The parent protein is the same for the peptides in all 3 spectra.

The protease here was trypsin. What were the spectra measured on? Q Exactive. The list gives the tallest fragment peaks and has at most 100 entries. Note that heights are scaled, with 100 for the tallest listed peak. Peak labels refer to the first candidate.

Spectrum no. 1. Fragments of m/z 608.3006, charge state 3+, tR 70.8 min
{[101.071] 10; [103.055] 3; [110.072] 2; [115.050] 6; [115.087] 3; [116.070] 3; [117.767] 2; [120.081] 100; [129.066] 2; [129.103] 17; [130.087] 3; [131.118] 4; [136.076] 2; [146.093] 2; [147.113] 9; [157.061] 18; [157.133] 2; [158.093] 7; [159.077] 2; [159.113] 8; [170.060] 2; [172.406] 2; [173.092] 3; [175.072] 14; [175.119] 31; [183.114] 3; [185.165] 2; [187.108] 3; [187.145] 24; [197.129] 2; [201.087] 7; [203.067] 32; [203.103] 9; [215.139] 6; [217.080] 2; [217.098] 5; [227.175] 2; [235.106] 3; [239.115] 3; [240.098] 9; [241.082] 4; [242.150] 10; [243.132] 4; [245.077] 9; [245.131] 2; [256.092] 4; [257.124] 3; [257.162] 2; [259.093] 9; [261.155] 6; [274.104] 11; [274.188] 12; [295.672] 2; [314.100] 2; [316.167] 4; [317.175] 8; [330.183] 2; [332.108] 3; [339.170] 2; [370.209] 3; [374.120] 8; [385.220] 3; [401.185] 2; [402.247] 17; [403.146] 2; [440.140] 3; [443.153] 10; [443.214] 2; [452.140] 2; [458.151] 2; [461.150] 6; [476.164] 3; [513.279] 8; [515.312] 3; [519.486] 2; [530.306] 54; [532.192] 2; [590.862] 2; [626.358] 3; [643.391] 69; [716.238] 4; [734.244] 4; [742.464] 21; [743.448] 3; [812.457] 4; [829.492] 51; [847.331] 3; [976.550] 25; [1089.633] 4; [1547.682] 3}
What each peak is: {"y1 +R": 175.12, "y2 +V": 274.19, "y3 +Q": 402.25, "y4 +Q": 530.31, "y5 +L": 643.39, "y6 +V": 742.46, "y7 +S": 829.49, "b2 +SD": 203.07, "b3 +A": 274.10, "b5 +SD": 476.16, "b7 +EE": 734.24, "b8 +L": 847.33, "y1-NH3": 158.09, "y2-NH3": 257.16, "y3-NH3": 385.22, "y4-NH3": 513.28, "y5-NH3": 626.36, "y7-NH3": 812.46, "b3-H2O": 256.09, "b5-H2O": 458.15, "b7-H2O": 716.24, "a2": 175.07, "AS internal": 159.08, "SV-CO internal": 159.11, "SV internal": 187.11, "EL-CO internal": 215.14, "DE-CO internal": 217.08, "FS-H2O internal": 217.10, "FS internal": 235.11, "EE-H2O internal": 241.08, "LQ internal": 242.15, "EL internal": 243.13, "DE internal": 245.08, "QQ internal": 257.12, "EE internal": 259.09, "SDE-H2O internal": 314.10, "SDE internal": 332.11, "LQQ internal": 370.21, "DEE internal": 374.12, "ASDE internal": 403.15, "SDEE internal": 461.15, "imm. Q": 101.07, "imm. F": 120.08}
Best match: SDASDEELFSVLQQVR 99%

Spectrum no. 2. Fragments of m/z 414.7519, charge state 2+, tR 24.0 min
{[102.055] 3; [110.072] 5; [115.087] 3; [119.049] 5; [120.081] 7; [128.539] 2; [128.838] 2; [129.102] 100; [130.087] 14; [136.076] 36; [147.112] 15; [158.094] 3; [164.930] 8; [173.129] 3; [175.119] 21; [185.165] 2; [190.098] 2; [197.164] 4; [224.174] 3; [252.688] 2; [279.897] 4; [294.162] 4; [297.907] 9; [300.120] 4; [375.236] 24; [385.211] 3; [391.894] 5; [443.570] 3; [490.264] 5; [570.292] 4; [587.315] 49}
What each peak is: {"y1 +R": 175.12, "y3 +SI": 375.24, "y4 +D": 490.26, "y5 +P": 587.32, "y5++": 294.16, "y1-NH3": 158.09, "y5-NH3": 570.29, "b2-H2O": 224.17, "PDS internal": 300.12}
Best match: KIPDSIR 99%

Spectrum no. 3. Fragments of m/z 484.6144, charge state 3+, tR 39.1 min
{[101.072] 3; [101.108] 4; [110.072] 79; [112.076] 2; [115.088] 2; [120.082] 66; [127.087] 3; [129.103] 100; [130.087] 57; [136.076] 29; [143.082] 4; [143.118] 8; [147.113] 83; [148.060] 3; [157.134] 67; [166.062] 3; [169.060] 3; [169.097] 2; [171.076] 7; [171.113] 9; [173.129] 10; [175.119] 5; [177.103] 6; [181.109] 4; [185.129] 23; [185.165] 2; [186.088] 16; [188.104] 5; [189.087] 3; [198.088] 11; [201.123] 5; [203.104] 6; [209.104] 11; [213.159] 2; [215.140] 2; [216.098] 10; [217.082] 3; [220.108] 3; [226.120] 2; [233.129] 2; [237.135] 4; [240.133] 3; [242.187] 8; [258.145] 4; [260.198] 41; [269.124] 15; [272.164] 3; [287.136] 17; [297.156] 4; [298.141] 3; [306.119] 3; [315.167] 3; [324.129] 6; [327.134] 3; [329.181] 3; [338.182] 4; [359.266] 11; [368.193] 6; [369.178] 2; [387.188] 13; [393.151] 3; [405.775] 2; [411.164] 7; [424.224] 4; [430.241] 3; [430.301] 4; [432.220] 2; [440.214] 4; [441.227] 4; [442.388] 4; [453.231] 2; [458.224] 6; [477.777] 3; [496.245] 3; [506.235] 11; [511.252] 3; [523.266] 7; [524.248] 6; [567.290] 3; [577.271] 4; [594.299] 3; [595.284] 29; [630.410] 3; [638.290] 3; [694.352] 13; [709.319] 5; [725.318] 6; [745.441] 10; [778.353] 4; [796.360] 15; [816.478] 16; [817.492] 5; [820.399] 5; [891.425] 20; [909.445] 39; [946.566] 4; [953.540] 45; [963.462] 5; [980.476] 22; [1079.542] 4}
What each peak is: {"y1 +K": 147.11, "y2 +L": 260.20, "y3 +V": 359.27, "y4 +A": 430.30, "y6 +SI": 630.41, "y7 +D": 745.44, "y8 +A": 816.48, "y9 +H": 953.54, "b2 +LA": 185.13, "b9": 909.45, "y1-H2O": 129.10, "y1-NH3": 130.09, "y2-H2O": 242.19, "b9-H2O": 891.43, "a2": 157.13, "AV-CO internal": 143.12, "AV internal": 171.11, "TV-CO internal": 173.13, "HA-CO internal": 181.11, "VL-CO internal": 185.17, "AN internal": 186.09, "NT-CO internal": 188.10, "NT-H2O internal": 198.09, "TV internal": 201.12, "HA internal": 209.10, "VL internal": 213.16, "NT internal": 216.10, "VH internal": 237.14, "ANT-H2O internal": 269.12, "ANT internal": 287.14, "NTV-H2O internal": 297.16, "NTV internal": 315.17, "HAD internal": 324.13, "TVH internal": 338.18, "ADSI internal": 387.19, "HADS internal": 411.16, "imm. K": 101.11, "imm. H": 110.07}
Best match: LANTVHADSIAVLK 99%

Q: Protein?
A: ABC transporter ATP-binding protein/permease (FUT82_04290, A0A0B7GVY7, Treponema phagedenis).

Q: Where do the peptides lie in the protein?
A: KIPDSIR (409-415), SDASDEELFSVLQQVR (442-457), LANTVHADSIAVLK (537-550).

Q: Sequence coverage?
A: Sequence coverage is 6% (37 of 591 residues).